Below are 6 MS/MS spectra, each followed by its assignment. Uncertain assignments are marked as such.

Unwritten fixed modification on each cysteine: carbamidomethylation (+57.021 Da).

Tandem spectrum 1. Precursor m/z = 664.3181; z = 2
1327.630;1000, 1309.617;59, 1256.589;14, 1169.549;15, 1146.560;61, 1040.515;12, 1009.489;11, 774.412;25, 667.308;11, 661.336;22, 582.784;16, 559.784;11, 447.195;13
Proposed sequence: ASEEHLK(+86.04)QHY (prob. 40%); or another sequence or form (prob. 60%)
Peak annotations:
m/z 447.20: y(3)
m/z 661.34: y(4)
m/z 774.41: y(5)
m/z 1040.52: y(7)
m/z 1169.55: y(8)
m/z 1256.59: y(9)
m/z 667.31: b(6)
m/z 1009.49: b(8)
m/z 1146.56: b(9)
m/z 1327.63: parent

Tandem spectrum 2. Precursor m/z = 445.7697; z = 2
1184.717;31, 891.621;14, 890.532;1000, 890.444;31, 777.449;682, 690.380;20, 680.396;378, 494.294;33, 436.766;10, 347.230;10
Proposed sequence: LPSVFK(+72.02)K (prob. 70%); or LPSVFKK(+72.02) (prob. 5%); or another sequence or form (prob. 25%)
Peak annotations for the first candidate:
m/z 347.23: y(2)
m/z 494.29: y(3)
m/z 680.40: y(5)
m/z 777.45: y(6)
m/z 436.77: parent-H2O++
m/z 890.53: parent

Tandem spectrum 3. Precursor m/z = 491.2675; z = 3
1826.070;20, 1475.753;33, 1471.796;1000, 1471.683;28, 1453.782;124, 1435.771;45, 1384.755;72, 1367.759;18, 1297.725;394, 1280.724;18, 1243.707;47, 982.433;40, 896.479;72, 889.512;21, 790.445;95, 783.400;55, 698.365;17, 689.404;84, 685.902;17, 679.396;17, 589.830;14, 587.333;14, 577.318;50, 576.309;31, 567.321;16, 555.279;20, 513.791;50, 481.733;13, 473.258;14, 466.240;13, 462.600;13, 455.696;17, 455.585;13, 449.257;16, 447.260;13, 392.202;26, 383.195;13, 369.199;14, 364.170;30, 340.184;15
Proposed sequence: SSGK(+86.04)HVTLLVCGK (prob. 85%); or another sequence or form (prob. 15%)
Peak annotations:
m/z 576.31: y(5)
m/z 689.40: y(6)
m/z 790.45: y(7)
m/z 889.51: y(8)
m/z 513.79: y(9)++
m/z 1297.73: y(11)
m/z 1384.76: y(12)
m/z 783.40: b(7)
m/z 392.20: b(7)++
m/z 896.48: b(8)
m/z 383.20: b(7)-H2O++
m/z 1471.80: parent

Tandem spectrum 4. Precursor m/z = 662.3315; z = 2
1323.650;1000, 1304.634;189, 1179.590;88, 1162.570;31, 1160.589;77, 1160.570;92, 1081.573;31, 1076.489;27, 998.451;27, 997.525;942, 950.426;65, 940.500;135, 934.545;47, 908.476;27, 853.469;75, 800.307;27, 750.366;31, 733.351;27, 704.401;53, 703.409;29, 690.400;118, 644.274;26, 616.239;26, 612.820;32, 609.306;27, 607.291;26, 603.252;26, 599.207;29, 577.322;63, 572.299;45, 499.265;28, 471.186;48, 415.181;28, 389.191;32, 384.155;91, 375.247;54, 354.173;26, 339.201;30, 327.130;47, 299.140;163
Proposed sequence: YYGSYLK(+86.04)DTK (prob. 80%); or YYGSYLKDTK(+86.04) (prob. 5%)
Peak annotations for the first candidate:
m/z 577.32: y(4)
m/z 690.40: y(5)
m/z 853.47: y(6)
m/z 940.50: y(7)
m/z 997.53: y(8)
m/z 499.27: y(8)++
m/z 1160.59: y(9)
m/z 327.13: b(2)
m/z 384.16: b(3)
m/z 471.19: b(4)
m/z 1076.49: b(8)
m/z 616.24: b(5)-H2O
m/z 299.14: a(2)
m/z 1323.65: parent

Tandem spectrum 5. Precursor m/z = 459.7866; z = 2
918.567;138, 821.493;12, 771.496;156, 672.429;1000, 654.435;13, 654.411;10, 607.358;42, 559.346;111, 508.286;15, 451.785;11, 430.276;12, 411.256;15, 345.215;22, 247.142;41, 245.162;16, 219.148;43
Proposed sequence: FVLK(+86.04)TPK (prob. 85%); or another sequence or form (prob. 15%)
Peak annotations:
m/z 345.22: y(3)
m/z 559.35: y(4)
m/z 672.43: y(5)
m/z 771.50: y(6)
m/z 247.14: b(2)
m/z 654.41: y(5)-H2O
m/z 219.15: a(2)
m/z 918.57: parent

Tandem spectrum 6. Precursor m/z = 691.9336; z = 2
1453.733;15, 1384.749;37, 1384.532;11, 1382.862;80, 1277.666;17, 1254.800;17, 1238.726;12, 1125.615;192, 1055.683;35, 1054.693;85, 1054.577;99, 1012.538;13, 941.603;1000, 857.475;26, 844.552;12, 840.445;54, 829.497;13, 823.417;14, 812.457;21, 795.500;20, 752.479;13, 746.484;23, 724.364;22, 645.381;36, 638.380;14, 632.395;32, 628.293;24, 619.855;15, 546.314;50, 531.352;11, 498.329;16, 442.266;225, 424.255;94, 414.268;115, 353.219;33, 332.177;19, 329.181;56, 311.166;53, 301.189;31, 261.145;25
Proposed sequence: GASLLPVLTK(+86.04)AVK (prob. 80%); or GASLLPVLTKAVK(+86.04) (prob. 5%)
Peak annotations for the first candidate:
m/z 531.35: y(4)
m/z 632.40: y(5)
m/z 844.55: y(7)
m/z 941.60: y(8)
m/z 1054.69: y(9)
m/z 1254.80: y(11)
m/z 329.18: b(4)
m/z 442.27: b(5)
m/z 638.38: b(7)
m/z 414.27: y(7)-NH3++
m/z 311.17: b(4)-H2O
m/z 424.26: b(5)-H2O
m/z 301.19: a(4)
m/z 1382.86: parent

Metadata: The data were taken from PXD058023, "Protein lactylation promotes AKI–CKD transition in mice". The sample derives from Mus musculus. Proteins were cut into peptides with trypsin. Measured on timsTOF Pro. Note that fragments of known charge are reported as if singly charged.